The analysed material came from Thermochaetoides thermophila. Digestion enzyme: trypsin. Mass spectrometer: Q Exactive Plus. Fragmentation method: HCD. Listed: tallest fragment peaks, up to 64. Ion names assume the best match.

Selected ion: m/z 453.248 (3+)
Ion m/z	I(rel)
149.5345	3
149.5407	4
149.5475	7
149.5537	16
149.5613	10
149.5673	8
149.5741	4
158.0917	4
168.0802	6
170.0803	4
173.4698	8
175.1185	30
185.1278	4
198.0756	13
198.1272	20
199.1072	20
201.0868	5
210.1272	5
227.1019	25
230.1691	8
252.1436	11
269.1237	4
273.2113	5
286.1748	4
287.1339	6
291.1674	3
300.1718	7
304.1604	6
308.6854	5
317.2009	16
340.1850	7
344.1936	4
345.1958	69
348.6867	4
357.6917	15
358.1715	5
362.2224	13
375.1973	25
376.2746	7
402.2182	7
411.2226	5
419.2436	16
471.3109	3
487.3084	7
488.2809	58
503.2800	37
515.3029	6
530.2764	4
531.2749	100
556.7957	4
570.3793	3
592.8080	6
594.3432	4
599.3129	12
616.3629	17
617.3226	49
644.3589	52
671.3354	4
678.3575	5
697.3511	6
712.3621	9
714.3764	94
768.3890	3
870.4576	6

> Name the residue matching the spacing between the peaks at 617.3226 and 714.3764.
They sit 97.0538 apart, and that matches proline (P) (residue mass 97.0528).

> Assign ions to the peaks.
  158.0917 y1-NH3
  175.1185 y1
  185.1278 LA internal
  199.1072 PE-CO internal
  201.0868 AE internal
  227.1019 PE internal
  230.1691 intact tag
  287.1339 y2-NH3
  300.1718 WL internal
  304.1604 y2
  317.2009 a1
  340.1850 LPE internal
  345.1958 b1
  348.6867 y6-H2O²⁺
  357.6917 y6²⁺
  358.1715 y3-NH3
  375.1973 y3
  411.2226 PELA internal
  488.2809 y4
  503.2800 a2
  531.2749 b2
  599.3129 y5-H2O
  616.3629 a3
  617.3226 y5
  644.3589 b3
  697.3511 y6-NH3
  714.3764 y6
  870.4576 b5

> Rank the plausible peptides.
[TMT6plex]-DWLPELAER (99%)

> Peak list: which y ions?
y1, y2, y3, y4, y5 and y6.

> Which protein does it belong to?
methylmalonate-semialdehyde dehydrogenase (CoA acylating) (CTHT_0053600, G0SBH5, Chaetomium thermophilum), residues 384 to 392.

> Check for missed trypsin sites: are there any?
No.